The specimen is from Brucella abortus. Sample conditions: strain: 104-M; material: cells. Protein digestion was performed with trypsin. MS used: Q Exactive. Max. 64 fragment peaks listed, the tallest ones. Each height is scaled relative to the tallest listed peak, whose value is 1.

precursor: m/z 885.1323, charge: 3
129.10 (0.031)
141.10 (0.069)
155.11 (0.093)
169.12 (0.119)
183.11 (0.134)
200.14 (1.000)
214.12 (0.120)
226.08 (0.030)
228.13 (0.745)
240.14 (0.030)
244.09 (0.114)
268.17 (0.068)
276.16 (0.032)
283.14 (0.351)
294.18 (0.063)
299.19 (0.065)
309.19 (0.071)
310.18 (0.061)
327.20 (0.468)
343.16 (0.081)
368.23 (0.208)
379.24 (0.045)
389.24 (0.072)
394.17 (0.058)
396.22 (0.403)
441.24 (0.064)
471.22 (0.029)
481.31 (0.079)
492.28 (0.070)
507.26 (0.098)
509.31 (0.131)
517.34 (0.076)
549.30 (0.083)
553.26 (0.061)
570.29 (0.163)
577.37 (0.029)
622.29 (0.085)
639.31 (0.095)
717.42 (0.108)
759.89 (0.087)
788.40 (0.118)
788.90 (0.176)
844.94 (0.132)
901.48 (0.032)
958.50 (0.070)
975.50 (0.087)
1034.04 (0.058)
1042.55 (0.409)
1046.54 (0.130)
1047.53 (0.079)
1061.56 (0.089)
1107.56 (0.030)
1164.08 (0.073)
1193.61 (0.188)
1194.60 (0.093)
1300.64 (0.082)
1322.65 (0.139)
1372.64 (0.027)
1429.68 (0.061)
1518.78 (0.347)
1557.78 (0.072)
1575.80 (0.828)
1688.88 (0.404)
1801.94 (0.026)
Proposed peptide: NLVNEPANILGPVEFAEEAEKLEK, 0.99
PTMs: none; Theoretical neutral mass: 2652.3647 Da; Precursor error: +3.9 ppm; Share of listed intensity explained: 75%; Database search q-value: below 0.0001
Assigned peaks: 200.14 [a2]; 1575.80 [y14]; 228.13 [b2]; 327.20 [b3]; 1042.55 [y19++]; 1688.88 [y15]; 283.14 [int PAN]; 1518.78 [y13]; 1193.61 [y10]; 570.29 [b5]; 1322.65 [y11]; 844.94 [y15++]; 509.31 [int PANIL]; 1046.54 [y9]; 214.12 [int VN]; 788.40 [y14++]; 244.09 [int NE]; 717.42 [y6]; 1061.56 [b10-NH3]; 975.50 [y8]; 759.89 [y13++]; 343.16 [int VNE]; 517.34 [y4]; 1164.08 [y21++]; 389.24 [y3]; 1557.78 [y14-H2O]; 309.19 [b3-H2O]; 958.50 [y17++]; 268.17 [int LGP]; 441.24 [b4]; 310.18 [b3-NH3]; 553.26 [b5-NH3]; 1034.04 [y19-NH3++]; 276.16 [y2]; 901.48 [y16++]; 129.10 [y1-H2O]; 226.08 [int NE-H2O]; 1801.94 [y16]